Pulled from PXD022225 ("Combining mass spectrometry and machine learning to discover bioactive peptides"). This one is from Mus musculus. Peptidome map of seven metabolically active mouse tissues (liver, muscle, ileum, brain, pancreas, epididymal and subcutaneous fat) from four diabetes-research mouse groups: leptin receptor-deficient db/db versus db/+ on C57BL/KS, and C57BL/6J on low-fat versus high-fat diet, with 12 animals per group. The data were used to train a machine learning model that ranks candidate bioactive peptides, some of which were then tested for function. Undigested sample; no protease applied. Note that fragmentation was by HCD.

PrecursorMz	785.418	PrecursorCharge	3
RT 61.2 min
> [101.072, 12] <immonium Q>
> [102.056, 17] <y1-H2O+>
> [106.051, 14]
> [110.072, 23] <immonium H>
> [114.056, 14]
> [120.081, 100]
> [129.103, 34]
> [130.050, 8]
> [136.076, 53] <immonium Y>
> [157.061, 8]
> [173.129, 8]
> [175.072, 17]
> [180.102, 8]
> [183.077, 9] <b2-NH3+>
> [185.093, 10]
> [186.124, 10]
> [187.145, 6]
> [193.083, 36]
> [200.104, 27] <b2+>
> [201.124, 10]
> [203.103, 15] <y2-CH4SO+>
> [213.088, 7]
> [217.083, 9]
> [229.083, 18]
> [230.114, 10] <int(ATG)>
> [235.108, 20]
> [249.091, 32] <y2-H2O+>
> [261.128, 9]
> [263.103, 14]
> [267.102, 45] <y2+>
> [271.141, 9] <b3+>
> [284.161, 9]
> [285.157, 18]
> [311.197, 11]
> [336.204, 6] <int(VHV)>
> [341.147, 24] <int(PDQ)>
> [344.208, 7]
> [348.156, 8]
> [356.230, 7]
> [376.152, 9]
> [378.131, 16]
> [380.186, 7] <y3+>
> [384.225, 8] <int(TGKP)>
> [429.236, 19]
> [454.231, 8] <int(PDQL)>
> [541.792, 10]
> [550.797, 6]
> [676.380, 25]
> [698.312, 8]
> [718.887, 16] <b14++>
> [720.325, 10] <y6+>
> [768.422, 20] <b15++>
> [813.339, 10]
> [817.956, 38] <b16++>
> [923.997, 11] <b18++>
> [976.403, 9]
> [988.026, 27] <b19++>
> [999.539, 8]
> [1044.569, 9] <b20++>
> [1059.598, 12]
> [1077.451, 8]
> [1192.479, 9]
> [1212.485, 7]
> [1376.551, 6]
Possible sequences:
1. AQATGKPAQYIAVHVVPDQLM(+15.99)T [90%]
Calculated mass: 2353.2100 Da
Share of listed intensity explained: 43%
Bond coverage: 8 of 21
Protein: Macrophage migration inhibitory factor (Mif, P34884)
Organism: Mus musculus
Observed mass: 2353.232 Da